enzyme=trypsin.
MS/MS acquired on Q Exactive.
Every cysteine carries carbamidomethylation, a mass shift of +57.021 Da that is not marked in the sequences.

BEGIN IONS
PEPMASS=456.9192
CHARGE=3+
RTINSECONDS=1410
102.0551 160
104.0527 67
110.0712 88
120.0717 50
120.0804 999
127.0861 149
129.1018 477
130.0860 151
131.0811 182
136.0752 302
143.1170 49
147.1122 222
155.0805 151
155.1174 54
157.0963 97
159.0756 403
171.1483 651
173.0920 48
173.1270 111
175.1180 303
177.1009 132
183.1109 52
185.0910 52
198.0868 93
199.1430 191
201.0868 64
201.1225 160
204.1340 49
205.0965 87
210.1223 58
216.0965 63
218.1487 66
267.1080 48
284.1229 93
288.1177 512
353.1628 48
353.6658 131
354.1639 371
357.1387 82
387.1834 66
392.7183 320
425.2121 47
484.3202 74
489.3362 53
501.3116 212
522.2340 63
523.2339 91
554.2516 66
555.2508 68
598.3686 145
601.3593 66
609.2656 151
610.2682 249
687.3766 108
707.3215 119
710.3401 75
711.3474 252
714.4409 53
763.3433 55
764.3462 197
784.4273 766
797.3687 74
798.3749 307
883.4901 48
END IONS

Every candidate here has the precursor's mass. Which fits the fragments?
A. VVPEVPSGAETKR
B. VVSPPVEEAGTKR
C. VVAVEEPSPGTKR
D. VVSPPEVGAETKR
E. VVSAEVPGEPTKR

E, namely VVSAEVPGEPTKR. Series b and y, matched ions: 2 for A, 2 for B, 2 for C, 2 for D and 7 for E.

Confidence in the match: 0.99
Peaks accounted for:
y7: 784.4273
a2: 171.1483
int SAE: 288.1177
y7++: 392.7183
y1: 175.1180
y4: 501.3116
b2: 199.1430
imm E: 102.0551
y6: 687.3766
int PGE: 284.1229
int VSAE: 387.1834
y8: 883.4901